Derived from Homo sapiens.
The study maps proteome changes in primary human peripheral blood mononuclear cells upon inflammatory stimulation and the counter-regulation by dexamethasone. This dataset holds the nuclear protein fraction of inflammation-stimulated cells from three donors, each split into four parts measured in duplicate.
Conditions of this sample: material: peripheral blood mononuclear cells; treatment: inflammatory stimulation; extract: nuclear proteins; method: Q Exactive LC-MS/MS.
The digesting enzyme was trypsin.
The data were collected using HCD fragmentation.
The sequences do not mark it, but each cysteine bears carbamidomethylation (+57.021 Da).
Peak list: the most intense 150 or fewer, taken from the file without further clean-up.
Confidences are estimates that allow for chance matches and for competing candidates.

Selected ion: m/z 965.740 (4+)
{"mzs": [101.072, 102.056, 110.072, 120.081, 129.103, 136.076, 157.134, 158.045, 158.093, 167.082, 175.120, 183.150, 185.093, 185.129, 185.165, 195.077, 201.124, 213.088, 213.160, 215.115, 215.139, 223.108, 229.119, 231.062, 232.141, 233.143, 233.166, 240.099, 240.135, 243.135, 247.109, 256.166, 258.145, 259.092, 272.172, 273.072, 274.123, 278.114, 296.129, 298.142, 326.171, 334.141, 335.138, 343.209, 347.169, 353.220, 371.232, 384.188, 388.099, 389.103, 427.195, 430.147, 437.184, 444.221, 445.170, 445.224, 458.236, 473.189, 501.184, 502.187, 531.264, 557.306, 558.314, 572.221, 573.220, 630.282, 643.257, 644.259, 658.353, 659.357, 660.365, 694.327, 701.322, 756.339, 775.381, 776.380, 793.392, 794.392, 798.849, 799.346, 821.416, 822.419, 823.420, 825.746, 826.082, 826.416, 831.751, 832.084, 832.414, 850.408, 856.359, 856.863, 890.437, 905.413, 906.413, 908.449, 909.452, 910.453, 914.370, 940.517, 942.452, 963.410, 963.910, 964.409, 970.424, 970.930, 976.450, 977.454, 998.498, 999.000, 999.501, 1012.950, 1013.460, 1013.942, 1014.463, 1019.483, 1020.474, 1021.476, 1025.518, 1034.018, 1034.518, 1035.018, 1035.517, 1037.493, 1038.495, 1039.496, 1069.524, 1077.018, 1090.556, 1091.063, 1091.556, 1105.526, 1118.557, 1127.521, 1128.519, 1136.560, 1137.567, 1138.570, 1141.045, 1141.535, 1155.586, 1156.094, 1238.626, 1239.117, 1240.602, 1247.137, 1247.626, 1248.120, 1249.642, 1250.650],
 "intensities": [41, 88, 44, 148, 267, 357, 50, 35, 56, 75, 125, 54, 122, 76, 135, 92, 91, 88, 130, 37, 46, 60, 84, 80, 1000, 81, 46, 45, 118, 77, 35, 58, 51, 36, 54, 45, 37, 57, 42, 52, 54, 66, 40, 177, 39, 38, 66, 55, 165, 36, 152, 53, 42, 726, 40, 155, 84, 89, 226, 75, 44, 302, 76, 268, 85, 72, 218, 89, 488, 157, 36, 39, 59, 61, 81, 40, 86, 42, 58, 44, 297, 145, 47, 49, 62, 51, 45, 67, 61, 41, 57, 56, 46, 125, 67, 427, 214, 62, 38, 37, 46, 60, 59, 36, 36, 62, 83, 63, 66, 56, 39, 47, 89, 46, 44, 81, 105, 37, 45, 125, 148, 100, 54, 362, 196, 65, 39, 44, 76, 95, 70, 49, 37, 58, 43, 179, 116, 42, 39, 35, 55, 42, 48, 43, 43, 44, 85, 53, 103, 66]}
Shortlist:
#1 EKLCYVGYNIEQEQKLALETTVLVESYTLPDGR via the M+1 peak [90%]
Matched intensity: 65%
Bond coverage: 22 of 32
Peak annotations: imm. Q (101.072), a1 (102.056), imm. Y (136.076), internal LA-CO (157.134), y1-NH3 (158.093), y1 (175.120), internal PD-CO (185.093), internal LA (185.129), internal VL-CO (185.165), internal TV (201.124), internal PD (213.088), internal VL (213.160), y2-NH3 (215.115), internal TL (215.139), internal VE (229.119), y2 (232.141), y2 13C (233.143), b2-H2O (240.135), internal IE (243.135), b2 (258.145), internal LC (274.123), internal YN (278.114), internal LPD (326.171), internal GYN (335.138), y3 (347.169), b3-H2O (353.220), b3 (371.232), y4-NH3 (427.195), internal LCY (437.184), y4 (444.221), y4 13C (445.224), b4 (531.264), y5 (557.306), y5 13C (558.314), y6 (658.353), y6 13C (659.357), y6 13C2 (660.365), b5 (694.327), b6-H2O (775.381), b6-H2O 13C (776.380), b6 (793.392), b6 13C (794.392), y7 (821.416), a7 (822.419), a7 13C (823.420), b7 (850.408), y8-H2O (890.437), y8 (908.449), y8 13C (909.452), y8 13C2 (910.453), b16²⁺ (998.498), b16²⁺ 13C (999.000), b16²⁺ 13C2 (999.501), y9-H2O (1019.483), y9-NH3 (1020.474), y9-NH3 13C (1021.476), b17²⁺ (1034.018), b17²⁺ 13C (1034.518), b17²⁺ 13C2 (1035.018), b17²⁺ 13C3 (1035.517), y9 (1037.493), y9 13C (1038.495), y9 13C2 (1039.496), b18²⁺ (1090.556), b18²⁺ 13C (1091.063), b18²⁺ 13C2 (1091.556), y10-H2O (1118.557), b9 (1127.521), b9 13C (1128.519), y10 (1136.560), y10 13C (1137.567), y10 13C2 (1138.570), b10 (1240.602), b21-H2O²⁺ (1247.137), b21-NH3²⁺ (1247.626), b21-NH3²⁺ 13C (1248.120), y11 (1249.642), y11 13C (1250.650)